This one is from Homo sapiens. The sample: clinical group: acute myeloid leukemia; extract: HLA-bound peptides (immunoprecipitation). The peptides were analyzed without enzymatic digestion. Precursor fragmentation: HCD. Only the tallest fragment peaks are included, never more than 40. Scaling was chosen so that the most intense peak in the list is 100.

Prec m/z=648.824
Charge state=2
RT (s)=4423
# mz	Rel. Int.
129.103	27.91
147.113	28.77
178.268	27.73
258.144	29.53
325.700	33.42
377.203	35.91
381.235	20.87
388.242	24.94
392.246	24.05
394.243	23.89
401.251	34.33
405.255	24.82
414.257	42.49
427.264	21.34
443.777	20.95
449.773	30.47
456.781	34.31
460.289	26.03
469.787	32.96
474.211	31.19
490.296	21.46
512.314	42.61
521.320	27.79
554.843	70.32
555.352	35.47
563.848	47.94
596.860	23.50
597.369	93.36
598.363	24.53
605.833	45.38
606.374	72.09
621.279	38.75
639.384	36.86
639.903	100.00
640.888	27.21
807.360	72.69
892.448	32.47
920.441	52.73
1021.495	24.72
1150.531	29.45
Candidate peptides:
#1 RMADFWLTEK (prob. 99%)
Mods: none
Monoisotopic mass: 1295.6332 Da
Intensity explained: 28%
Bond coverage: 6 of 9
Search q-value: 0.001
Species: Homo sapiens
Observed mass: 1295.633 Da
Stretches of unproven order: R1-D4
Identified fragments: 147.113 is y1, 377.203 is y3, 490.296 is y4, 474.211 is b4, 621.279 is b5, 807.360 is b6, 920.441 is b7, 1021.495 is b8, 1150.531 is b9, 129.103 is y1-H2O, 258.144 is y2-H2O, 892.448 is a7